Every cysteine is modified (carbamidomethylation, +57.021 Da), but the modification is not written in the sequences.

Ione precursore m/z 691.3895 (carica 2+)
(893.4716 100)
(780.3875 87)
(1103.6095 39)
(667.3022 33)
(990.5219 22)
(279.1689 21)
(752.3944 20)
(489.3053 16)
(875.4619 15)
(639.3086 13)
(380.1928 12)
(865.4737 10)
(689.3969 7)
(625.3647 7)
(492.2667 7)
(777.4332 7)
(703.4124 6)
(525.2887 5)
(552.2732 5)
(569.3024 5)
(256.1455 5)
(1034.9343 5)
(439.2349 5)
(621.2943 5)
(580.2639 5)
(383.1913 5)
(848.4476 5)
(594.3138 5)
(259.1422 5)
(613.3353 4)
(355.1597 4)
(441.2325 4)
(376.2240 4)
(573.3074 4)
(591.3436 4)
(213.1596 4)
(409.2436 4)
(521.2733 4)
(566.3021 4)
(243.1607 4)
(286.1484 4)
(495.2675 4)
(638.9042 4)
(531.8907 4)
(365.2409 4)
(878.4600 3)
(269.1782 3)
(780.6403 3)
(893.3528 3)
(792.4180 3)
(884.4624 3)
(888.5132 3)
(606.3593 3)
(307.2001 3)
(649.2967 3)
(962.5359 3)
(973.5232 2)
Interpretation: DATIEHLLPIFL (confidence 0.80) or something else (confidence 0.20)
Neutral mass: 1380.764 Da
Peak assignments: b_8 at 893.47, b_7 at 780.39, b_10 at 1103.61, b_6 at 667.30, b_9 at 990.52, y_2 at 279.17, a_7 at 752.39, y_4 at 489.31, b_8-H2O at 875.46, a_6 at 639.31, int IEH at 380.19, a_8 at 865.47, b_4-H2O at 383.19, b_6-H2O at 649.30

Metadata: The sample material stems from Arabidopsis thaliana. Proteins were digested with trypsin. Data acquired on maXis.